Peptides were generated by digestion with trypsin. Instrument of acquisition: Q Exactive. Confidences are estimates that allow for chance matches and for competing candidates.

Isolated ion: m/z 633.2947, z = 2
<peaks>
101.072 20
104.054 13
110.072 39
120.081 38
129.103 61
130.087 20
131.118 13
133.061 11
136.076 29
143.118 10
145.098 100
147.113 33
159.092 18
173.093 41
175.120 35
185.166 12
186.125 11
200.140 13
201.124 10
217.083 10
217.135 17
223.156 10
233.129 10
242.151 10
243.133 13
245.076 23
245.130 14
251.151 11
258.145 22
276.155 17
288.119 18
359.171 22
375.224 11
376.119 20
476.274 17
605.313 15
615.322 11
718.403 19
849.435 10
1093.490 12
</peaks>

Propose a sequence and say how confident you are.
{"TADEMLETVEK": "90%"}

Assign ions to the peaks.
147.113 = y1 | 276.155 = y2 | 375.224 = y3 | 476.274 = y4 | 605.313 = y5 | 718.403 = y6 | 849.435 = y7 | 1093.490 = y9 | 173.093 = b2 | 288.119 = b3 | 129.103 = y1-H2O | 130.087 = y1-NH3 | 258.145 = y2-H2O | 145.098 = a2 | 201.124 = int(TV) | 217.083 = int(DE-CO) | 217.135 = int(ML-CO) | 243.133 = int(LE) | 245.076 = int(DE) | 245.130 = int(ML) | 376.119 = int(DEM) | 104.054 = Imm-M

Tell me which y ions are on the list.
y1, y2, y3, y4, y5, y6, y7 and y9.

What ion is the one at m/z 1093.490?
m/z 1093.490 is assigned as y9, that is, the last 9 residues (DEMLETVEK), charge 1+.